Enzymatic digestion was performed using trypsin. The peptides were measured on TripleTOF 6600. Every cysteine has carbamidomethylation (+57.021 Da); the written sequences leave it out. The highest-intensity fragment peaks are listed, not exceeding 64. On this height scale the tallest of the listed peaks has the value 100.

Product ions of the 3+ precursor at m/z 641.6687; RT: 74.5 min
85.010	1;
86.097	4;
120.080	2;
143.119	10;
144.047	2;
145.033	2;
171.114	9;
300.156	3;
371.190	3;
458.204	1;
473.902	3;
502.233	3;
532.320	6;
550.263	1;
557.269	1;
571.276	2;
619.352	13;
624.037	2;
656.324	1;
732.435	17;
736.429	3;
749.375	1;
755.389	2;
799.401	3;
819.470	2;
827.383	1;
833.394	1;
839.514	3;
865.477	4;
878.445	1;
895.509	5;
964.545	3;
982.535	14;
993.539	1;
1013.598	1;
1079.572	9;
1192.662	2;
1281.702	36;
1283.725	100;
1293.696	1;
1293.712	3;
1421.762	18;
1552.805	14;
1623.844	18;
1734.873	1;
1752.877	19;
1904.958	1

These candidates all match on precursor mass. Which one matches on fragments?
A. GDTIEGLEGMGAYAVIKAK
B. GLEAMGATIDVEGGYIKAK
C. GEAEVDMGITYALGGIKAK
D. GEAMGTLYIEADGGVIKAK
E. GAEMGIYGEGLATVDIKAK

B, sequence GLEAMGATIDVEGGYIKAK. Matched fragment ions of the b and y series: 0 for A, 14 for B, 0 for C, 0 for D and 0 for E.

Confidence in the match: 99%
Peaks accounted for: 86.097 -> immonium L/I; 143.119 -> a2+; 171.114 -> b2+; 300.156 -> b3+; 371.190 -> b4+; 502.233 -> b5+; 736.429 -> y7+; 865.477 -> y8+; 964.545 -> y9+; 1079.572 -> y10+; 1192.662 -> y11+; 1293.712 -> y12+; 1421.762 -> y14+; 1552.805 -> y15+; 1623.844 -> y16+; 1734.873 -> y17-H2O+; 1752.877 -> y17+